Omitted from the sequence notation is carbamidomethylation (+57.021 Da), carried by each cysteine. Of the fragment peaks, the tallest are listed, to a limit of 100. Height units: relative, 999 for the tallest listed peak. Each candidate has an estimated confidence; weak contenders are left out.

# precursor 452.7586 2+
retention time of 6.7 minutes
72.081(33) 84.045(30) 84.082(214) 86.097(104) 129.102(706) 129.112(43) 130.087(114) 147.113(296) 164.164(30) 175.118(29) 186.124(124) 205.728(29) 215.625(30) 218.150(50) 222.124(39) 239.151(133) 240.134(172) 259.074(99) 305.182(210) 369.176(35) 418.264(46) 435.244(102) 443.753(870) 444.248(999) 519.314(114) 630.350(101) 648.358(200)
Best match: QKETISAK
Confidence: firm
Alternative assignments: nothing close
Elemental formula: C38H69N11O14
Precursor mass error: +0.1 ppm
Explained intensity: 89%
Protein: Heat shock 70 kDa protein cognate 4 (100114493, A0A7M6UWG2)
Neutral mass: 903.503 Da
Order not fixed by the main ion series: Q1-K2
Matched peaks: 444.248 -> precursor-17^2, 443.753 -> precursor-18^2, 129.102 -> y1-18, 147.113 -> y1, 84.082 -> Imm-K-17, 305.182 -> y3, 648.358 -> y6, 240.134 -> b2-17, 239.151 -> b2-18, 130.087 -> y1-17, 519.314 -> y5, 86.097 -> Imm-L/I, 630.350 -> y6-18, 218.150 -> y2, 418.264 -> y4, 369.176 -> b3-17, 84.045 -> Imm-E-18

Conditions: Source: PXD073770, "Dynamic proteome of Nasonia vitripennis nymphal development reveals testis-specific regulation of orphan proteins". Sample source (organism): Nasonia vitripennis. Protein digestion was performed with trypsin. The mass spectrometer used for acquisition was Q Exactive HF.